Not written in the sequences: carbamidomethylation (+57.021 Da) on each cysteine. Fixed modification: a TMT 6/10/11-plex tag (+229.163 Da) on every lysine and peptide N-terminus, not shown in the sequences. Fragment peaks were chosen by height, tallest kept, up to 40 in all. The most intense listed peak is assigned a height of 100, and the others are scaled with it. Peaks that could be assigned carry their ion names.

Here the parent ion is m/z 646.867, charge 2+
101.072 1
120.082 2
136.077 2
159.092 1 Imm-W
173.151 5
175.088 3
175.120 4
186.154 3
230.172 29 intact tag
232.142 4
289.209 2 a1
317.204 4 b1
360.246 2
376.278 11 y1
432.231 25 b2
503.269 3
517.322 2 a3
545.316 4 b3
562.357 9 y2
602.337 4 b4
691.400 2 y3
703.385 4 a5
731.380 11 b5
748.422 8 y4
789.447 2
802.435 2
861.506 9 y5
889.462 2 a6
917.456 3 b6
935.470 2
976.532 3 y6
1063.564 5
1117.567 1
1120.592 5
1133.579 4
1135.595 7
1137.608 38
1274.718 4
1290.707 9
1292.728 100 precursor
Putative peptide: SDIGEWK
Chance of being right: 0.99
Modifications: only the fixed ones; Elemental formula: C53[13C]8H95N11[15N]2O17; Theoretical neutral mass: 1291.7178 Da; Intensity explained: 68%; Cleavages seen: 6 of 6; Source protein: DRBM domain-containing protein (H16_A1154, Q0KCH6)

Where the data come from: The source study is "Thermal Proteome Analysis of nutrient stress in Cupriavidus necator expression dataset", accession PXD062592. The sample was prepared from Cupriavidus necator H16. Sample details: strain: H16; material: cells. Cleaved with trypsin. What were the spectra measured on? Q Exactive. These are deconvoluted peaks, so an ion of higher charge, the precursor included, can appear at its 1+ m/z.